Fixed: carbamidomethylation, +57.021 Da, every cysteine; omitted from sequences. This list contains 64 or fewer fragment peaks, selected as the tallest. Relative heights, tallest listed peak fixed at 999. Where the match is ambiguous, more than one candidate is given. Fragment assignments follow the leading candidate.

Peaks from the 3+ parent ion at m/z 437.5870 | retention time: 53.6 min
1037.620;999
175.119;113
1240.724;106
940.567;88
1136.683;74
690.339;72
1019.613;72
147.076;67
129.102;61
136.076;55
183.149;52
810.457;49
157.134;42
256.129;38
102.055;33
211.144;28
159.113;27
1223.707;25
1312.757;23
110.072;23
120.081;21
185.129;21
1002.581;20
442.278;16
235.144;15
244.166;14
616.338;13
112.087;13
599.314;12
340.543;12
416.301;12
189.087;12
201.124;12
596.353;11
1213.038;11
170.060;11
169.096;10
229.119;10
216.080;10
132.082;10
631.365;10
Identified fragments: 175.12 is y1 +R, 442.28 is y4 +PGI, 940.57 is y8, 1037.62 is y9 +P, 1136.68 is y10 +V, 1223.71 is y11 +S, 810.46 is y7-NH3, 1019.61 is y9-H2O, 256.13 is b3-H2O, 147.08 is a2, 183.15 is int. PL-CO, 211.14 is int. PL, 596.35 is int. PLTQR, 112.09 is imm(R-NH3)
Interpretation: SSVPLTQRPGIR
Match probability: 90%
Mods: none
Elemental formula: C56H99N19O17
Monoisotopic mass: 1309.7466 Da
Mass error: -5.7 ppm
Matched intensity: 71%
Cleavages seen: 6 of 11
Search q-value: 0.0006
Taxon: Rattus norvegicus
Measured neutral mass: 1309.739 Da
Stretches of unproven order: L5-R8, P9-I11

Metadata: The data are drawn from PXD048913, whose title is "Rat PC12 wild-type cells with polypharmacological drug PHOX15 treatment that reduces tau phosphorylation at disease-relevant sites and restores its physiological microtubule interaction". Species of origin: Rattus norvegicus. The protein sample was treated with trypsin for digestion. For these measurements the instrument was Q Exactive.